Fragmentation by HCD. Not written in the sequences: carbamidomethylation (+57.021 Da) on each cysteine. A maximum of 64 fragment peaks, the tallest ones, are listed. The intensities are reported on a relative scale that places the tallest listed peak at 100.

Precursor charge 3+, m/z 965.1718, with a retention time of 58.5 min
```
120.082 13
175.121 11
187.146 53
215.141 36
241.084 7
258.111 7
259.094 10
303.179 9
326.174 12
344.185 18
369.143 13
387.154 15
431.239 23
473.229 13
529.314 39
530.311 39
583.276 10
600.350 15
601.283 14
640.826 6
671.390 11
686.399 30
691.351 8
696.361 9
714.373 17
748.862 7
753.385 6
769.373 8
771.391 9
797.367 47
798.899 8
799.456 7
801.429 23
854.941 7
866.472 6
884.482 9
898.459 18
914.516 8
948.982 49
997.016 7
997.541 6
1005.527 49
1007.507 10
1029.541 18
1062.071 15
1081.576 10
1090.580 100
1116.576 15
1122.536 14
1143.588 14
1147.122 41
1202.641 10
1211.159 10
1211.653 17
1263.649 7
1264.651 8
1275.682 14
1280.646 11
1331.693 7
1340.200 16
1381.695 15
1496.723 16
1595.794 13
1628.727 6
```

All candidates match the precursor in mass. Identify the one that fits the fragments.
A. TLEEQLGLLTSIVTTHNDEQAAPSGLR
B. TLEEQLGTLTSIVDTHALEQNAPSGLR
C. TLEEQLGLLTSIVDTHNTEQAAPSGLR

C
Matching b and y ions: 26 for A, 15 for B and 31 for C.

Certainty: confident, 99%
Assignments: 175.121 (y1) | 187.146 (a2) | 215.141 (b2) | 241.084 (internal EE-18) | 258.111 (internal EQ) | 259.094 (internal EE) | 326.174 (b3-18) | 344.185 (b3) | 369.143 (internal EEQ-18) | 387.154 (internal EEQ) | 473.229 (b4) | 529.314 (y5) | 583.276 (b5-18) | 600.350 (y6) | 601.283 (b5) | 640.826 (y12(2+)) | 671.390 (y7) | 691.351 (y13(2+)) | 696.361 (b6-18) | 714.373 (b6) | 748.862 (y14(2+)) | 753.385 (b7-18) | 771.391 (b7) | 799.456 (y8) | 854.941 (y16(2+)) | 866.472 (b8-18) | 884.482 (b8) | 898.459 (y17(2+)) | 948.982 (y18(2+)) | 997.016 (y19-17(2+)) | 1005.527 (y19(2+)) | 1029.541 (y10) | 1062.071 (y20(2+)) | 1090.580 (y21(2+)) | 1143.588 (y11) | 1147.122 (y22(2+)) | 1202.641 (y23-17(2+)) | 1211.159 (y23(2+)) | 1211.653 (y23(2+) 13C) | 1275.682 (y24(2+)) | 1280.646 (y12) | 1331.693 (y25-17(2+)) | 1340.200 (y25(2+)) | 1381.695 (y13) | 1496.723 (y14) | 1595.794 (y15)